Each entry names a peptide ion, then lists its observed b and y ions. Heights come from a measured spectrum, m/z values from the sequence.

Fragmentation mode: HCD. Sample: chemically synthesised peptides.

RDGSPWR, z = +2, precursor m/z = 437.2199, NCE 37
175.119 999 y1
257.124 10 b5++
272.135 103 b2
329.157 21 b3
416.189 700 b4
458.251 93 y3
513.242 51 b5
602.305 360 y5
699.321 175 b6
717.331 299 y6

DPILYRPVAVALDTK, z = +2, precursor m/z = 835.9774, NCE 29
147.113 100 y1
213.087 40 b2
248.160 509 y2
326.171 110 b3
363.187 140 y3
439.255 50 b4
476.271 80 y4
547.309 110 y5
562.827 70 b10++
673.396 50 y12++
717.414 40 y7
778.464 999 y14++
1124.646 100 b10
1195.683 90 b11
1308.767 150 b12
1423.794 190 b13

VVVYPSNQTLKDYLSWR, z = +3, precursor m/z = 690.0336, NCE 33
175.119 60 y1
199.144 709 b2
298.213 210 b3
361.198 30 y2
448.230 80 y3
561.314 40 y4
591.319 20 y9++
655.349 20 y10++
712.370 80 y11++
724.378 140 y5
755.886 110 y12++
804.412 999 y13++
839.405 110 y6
885.944 270 y14++
887.462 40 b8
935.478 120 y15++
967.500 90 y7
1080.584 60 y8
1181.631 80 y9
1309.690 20 y10
1423.733 10 y11
1510.765 20 y12
1607.818 30 y13

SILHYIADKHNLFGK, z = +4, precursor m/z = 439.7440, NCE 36
147.113 579 y1
201.123 410 b2
204.134 999 y2
351.203 529 y3
358.198 370 y6++
422.245 200 y7++
451.266 140 b4
464.287 150 y4
479.759 110 y8++
481.589 200 y12+++
515.277 330 y9++
571.819 160 y10++
578.330 500 y5
589.819 70 b10++
653.351 210 y11++
715.389 539 y6
843.484 130 y7
958.510 110 y8
1029.548 290 y9
1142.632 100 y10